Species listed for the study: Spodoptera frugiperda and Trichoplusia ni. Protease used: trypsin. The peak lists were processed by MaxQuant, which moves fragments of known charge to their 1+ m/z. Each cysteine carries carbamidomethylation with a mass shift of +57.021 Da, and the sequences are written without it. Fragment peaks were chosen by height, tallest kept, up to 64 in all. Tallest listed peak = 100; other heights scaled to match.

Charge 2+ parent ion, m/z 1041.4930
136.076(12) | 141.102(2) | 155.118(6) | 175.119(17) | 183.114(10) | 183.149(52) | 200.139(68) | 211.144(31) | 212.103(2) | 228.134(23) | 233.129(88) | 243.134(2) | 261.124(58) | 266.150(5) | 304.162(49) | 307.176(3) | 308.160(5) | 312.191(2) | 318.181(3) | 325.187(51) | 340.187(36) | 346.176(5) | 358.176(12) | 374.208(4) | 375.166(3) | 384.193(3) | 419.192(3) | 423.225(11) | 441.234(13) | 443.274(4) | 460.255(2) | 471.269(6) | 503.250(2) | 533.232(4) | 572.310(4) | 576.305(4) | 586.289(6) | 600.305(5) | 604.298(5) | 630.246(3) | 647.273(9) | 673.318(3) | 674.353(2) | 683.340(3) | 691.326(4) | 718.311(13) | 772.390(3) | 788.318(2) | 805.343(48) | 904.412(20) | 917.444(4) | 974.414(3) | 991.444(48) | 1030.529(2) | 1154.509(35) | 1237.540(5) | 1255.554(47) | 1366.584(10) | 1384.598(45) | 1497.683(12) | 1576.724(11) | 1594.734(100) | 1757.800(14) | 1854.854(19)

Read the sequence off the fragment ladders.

Precursor m/z 1041.4930 at 2+ works out to 2080.971 Da neutral mass.

y ladder, starting at 19.018 for water plus a proton, read from the C-terminus:
y1 175.119: +156.101 = R
y2 304.162: +129.043 = E
y3 419.192: +115.030 = D
y4 533.232: +114.040 = N
y5 647.273: +114.041 = N
y6 718.311: +71.038 = A
y7 805.343: +87.032 = S
y8 904.412: +99.069 = V
y9 991.444: +87.032 = S
y10 1154.509: +163.065 = Y
y11 1255.554: +101.045 = T
y12 1384.598: +129.044 = E
y13 1497.683: +113.085 = L/I
y14 1594.734: +97.051 = P
y15 1757.800: +163.066 = Y
y16 1854.854: +97.054 = P
Remaining mass between the last y ion and MH+: 227.12 = a gap that could be A + R, or L/I + N, or Q + V

b ions, from the N-terminus, starting at a proton (1.007):
b2 228.134: +227.127 = a gap that could be A + R, or L/I + N, or Q + V
b3 325.187: +97.053 = P

These steps get as far as (227.127 Da)PYPLETYSVSANNDER, leaving the gaps open. L = Leu or Ile.

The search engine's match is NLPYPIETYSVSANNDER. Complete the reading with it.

The gap of 227.127 is NL, calculated 227.127.
The peptide's calculated mass is 2080.970 Da.

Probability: 99%
Peak assignments: 1594.73 (y14+), 233.13 (int PY-CO), 200.14 (a2+), 261.12 (int PY), 183.15 (int LP-CO), 325.19 (b3+), 304.16 (y2+), 991.44 (y9+), 805.34 (y7+), 1255.55 (y11+), 1384.60 (y12+), 340.19 (int PIE), 1154.51 (y10+), 211.14 (int LP), 228.13 (b2+), 904.41 (y8+), 1854.85 (y16+), 175.12 (y1+), 1757.80 (y15+), 718.31 (y6+), 441.23 (int PIET), 1497.68 (y13+), 136.08 (imm. Y), 358.18 (int PYP), 1576.72 (y14-H2O+), 1366.58 (y12-H2O+), 647.27 (y5+), 600.31 (int PYPIE), 604.30 (int PIETY), 308.16 (b3-NH3+), 1237.54 (y11-H2O+), 533.23 (y4+), 691.33 (int PIETYS), 374.21 (int LPY), 307.18 (b3-H2O+), 630.25 (y5-NH3+), 974.41 (y9-NH3+), 419.19 (y3+), 243.13 (int IE), 503.25 (int YPIE), 788.32 (y7-NH3+)